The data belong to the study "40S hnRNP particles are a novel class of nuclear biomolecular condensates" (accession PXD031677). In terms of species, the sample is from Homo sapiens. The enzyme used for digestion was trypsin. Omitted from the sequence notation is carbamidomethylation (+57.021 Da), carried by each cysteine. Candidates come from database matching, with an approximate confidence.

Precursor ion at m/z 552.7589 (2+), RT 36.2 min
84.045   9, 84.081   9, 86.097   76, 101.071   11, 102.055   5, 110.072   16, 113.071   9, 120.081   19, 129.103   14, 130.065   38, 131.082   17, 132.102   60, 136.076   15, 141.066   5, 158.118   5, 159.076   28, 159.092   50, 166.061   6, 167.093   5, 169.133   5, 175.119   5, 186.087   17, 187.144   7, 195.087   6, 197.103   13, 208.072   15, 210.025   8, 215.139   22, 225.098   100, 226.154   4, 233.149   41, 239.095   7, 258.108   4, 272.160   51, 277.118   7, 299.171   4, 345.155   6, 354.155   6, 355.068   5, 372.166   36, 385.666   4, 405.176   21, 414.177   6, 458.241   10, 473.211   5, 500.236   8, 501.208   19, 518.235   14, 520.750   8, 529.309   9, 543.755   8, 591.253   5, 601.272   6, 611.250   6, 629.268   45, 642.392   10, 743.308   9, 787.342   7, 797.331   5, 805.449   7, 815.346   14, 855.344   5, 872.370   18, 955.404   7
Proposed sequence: SHFEQWGTL, 0.99
Modifications: none
Molecular formula: C51H69N13O15
Mass error: -0.3 ppm
Intensity explained: 75%
Bond coverage: 7 of 8
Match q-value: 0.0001
Precursor neutral mass: 1103.503 Da
Termini: one end was not made by the enzyme
Fragment assignments: imm E-H2O (84.045), imm L/I (86.097), imm Q (101.071), imm E (102.055), imm H (110.072), imm F (120.081), internal GT-CO (131.082), y1 (132.102), internal GT-H2O (141.066), internal GT (159.076), imm W (159.092), a2 (197.103), y2-H2O (215.139), b2 (225.098), y2 (233.149), internal EQ (258.108), y3-H2O (272.160), internal FE (277.118), internal WGT (345.155), b3-H2O (354.155), b3 (372.166), internal FEQ (405.176), internal HFE (414.177), y4-H2O (458.241), a4 (473.211), y8-H2O^2 (500.236), b4 (501.208), p-H2O^2 (543.755), internal FEQW (591.253), a5 (601.272), b5 (629.268), b6-H2O (797.331), b6 (815.346), b7-NH3 (855.344), b7 (872.370), b8-H2O (955.404)